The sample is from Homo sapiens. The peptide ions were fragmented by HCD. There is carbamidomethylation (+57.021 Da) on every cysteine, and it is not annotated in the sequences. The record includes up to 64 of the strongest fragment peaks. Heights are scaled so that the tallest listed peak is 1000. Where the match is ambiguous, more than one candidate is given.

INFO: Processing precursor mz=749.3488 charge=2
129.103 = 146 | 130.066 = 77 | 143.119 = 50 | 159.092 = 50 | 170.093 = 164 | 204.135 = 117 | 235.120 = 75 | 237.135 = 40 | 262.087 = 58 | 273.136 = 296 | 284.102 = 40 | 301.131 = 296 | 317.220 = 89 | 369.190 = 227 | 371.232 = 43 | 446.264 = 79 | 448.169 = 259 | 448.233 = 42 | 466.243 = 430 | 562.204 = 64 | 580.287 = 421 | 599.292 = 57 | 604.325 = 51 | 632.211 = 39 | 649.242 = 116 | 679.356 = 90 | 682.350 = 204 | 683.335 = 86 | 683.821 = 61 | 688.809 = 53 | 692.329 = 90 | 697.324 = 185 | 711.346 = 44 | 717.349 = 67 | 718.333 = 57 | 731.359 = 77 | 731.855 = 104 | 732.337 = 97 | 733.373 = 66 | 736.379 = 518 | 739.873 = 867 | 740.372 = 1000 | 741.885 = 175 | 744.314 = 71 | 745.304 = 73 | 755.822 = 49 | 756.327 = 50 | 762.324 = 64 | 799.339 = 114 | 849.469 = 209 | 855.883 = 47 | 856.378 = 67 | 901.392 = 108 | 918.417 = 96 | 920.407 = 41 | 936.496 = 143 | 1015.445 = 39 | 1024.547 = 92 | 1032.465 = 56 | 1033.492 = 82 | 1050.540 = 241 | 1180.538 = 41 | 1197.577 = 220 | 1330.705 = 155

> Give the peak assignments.
- 736.38: y7
- 466.24: y4
- 580.29: y5
- 301.13: b2
- 273.14: a2
- 448.17: b3
- 1050.54: y10
- 369.19: y3
- 1197.58: y11
- 849.47: y8
- 936.50: y9
- 649.24: b5
- 901.39: b8-NH3
- 918.42: b8
- 679.36: y6
- 692.33: y12++
- 235.12: int(PH)
- 745.30: b6-NH3
- 744.31: b6-H2O
- 762.32: b6
- 683.82: y12-NH3++
- 262.09: int(M[Oxidation]N)
- 599.29: y11++
- 1032.47: b9
- 159.09: immonium W
- 448.23: y4-H2O
- 1180.54: y11-NH3
- 284.10: b2-NH3
- 237.14: int(HV)
- 1015.45: b9-NH3
- 632.21: b5-NH3

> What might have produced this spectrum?
#1 NWM[Oxidation]NSLGVNPHVN	90%

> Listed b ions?
b2, b3, b5, b6, b8 and b9.

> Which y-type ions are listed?
y3, y4, y5, y6, y7, y8, y9, y10, y11 and y12.

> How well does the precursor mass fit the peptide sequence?
The calculated m/z comes out at 749.3488, for an error of 0.0 ppm.